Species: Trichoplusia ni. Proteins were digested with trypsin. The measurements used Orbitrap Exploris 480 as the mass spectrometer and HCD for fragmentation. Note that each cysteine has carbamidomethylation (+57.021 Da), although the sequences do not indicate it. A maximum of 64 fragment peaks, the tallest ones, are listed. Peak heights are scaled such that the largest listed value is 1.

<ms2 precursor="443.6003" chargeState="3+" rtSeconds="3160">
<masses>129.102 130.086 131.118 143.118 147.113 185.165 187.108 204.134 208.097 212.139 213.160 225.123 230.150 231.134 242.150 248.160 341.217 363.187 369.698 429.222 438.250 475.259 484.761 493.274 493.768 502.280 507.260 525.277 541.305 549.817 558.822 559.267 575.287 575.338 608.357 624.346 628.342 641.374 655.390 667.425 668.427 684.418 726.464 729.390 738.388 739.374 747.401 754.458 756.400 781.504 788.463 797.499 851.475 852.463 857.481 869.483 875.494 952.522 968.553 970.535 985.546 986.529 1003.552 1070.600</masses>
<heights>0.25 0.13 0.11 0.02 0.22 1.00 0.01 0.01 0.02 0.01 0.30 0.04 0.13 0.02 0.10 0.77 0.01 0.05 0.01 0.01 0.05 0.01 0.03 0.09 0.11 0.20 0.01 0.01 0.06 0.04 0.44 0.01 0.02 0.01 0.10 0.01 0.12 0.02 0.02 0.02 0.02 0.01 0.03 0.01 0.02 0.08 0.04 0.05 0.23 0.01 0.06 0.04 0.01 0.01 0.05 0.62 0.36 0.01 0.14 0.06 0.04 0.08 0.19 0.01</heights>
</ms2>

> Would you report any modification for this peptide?
No, there is none to report.

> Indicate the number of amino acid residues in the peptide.
Residues: 12.

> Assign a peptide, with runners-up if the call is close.
1. LVIQSGRLVDTK 0.99

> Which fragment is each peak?
| m/z | ion |
|---|---|
| 129.10 | y1-H2O |
| 130.09 | y1-NH3 |
| 147.11 | y1 |
| 185.17 | a2 |
| 213.16 | b2 |
| 230.15 | y2-H2O |
| 231.13 | y2-NH3 |
| 242.15 | int. IQ |
| 248.16 | y2 |
| 341.22 | int. VIQ |
| 363.19 | y3 |
| 429.22 | int. QSGR |
| 438.25 | y8++ |
| 493.27 | y9-H2O++ |
| 493.77 | y9-NH3++ |
| 502.28 | y9++ |
| 549.82 | y10-H2O++ |
| 558.82 | y10++ |
| 575.34 | y5 |
| 608.36 | y11++ |
| 726.46 | a7 |
| 754.46 | b7 |
| 788.46 | y7 |
| 857.48 | y8-H2O |
| 875.49 | y8 |
| 985.55 | y9-H2O |
| 986.53 | y9-NH3 |
| 1003.55 | y9 |

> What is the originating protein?
Chromatin-remodeling complex ATPase chain Iswi isoform X1 (LOC113508326, A0A7E5X3T9), residues 583 to 594.

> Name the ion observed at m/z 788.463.
m/z 788.463 is y7: the last 7 residues (GRLVDTK), charge 1+.

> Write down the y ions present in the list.
y1, y2, y3, y5, y7, y8, y9, y10 and y11.

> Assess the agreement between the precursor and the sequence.
The theoretical m/z is 443.6014, which gives an error of -2.5 ppm.